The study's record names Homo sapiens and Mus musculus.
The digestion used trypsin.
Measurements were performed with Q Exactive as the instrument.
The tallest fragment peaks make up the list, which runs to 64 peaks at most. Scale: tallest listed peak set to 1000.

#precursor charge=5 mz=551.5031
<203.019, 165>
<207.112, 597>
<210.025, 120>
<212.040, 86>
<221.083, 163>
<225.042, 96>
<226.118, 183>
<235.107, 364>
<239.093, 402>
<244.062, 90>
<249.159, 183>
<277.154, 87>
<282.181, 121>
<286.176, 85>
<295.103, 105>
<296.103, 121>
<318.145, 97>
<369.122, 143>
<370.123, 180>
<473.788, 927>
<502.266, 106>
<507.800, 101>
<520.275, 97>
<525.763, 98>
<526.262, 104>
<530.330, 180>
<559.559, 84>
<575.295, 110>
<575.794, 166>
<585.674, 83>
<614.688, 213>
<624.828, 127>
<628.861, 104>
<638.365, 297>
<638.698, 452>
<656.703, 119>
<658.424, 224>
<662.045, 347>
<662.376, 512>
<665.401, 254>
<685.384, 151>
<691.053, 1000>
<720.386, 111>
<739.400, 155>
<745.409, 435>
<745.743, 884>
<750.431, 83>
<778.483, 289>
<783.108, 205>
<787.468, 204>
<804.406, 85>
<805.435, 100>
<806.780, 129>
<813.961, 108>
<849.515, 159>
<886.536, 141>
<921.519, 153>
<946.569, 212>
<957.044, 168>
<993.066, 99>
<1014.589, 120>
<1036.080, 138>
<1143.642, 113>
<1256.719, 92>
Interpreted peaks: y4 530.33 | y5 658.42 | y6 787.47 | y7 886.54 | y8 1014.59 | y8^2+ 507.80 | y9 1143.64 | y10 1256.72 | y10^2+ 628.86 | y13^2+ 813.96 | y14^3+ 585.67 | y15^2+ 921.52 | y15^3+ 614.69 | y16^2+ 957.04 | y16^3+ 638.37 | y17^3+ 662.05 | y18^2+ 1036.08 | y18^3+ 691.05 | y19^3+ 745.41 | y20^3+ 783.11 | y21^3+ 806.78 | b2 235.11 | b5 520.28 | b3-H2O 318.15 | b5-H2O 502.27 | a2 207.11 | internal LY-CO 249.16 | internal LY 277.15 | internal TAL 286.18 | y16^3+ M+1 638.70 | y17^3+ M+1 662.38 | y19^3+ M+1 745.74
Suggested sequence: YATALYSAASKQNKLEQVEKELLR
Estimated probability: 99%
Modified residues: none | Intensity explained: 60% | Bonds covered: 17 of 23 | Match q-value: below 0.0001 | From protein: ATP synthase peripheral stalk subunit OSCP, mitochondrial (ATP5PO, P48047) | Neutral mass: 2752.479 Da | Order not fixed by the main ion series: Y1-A2, Q12-K14, E21-R24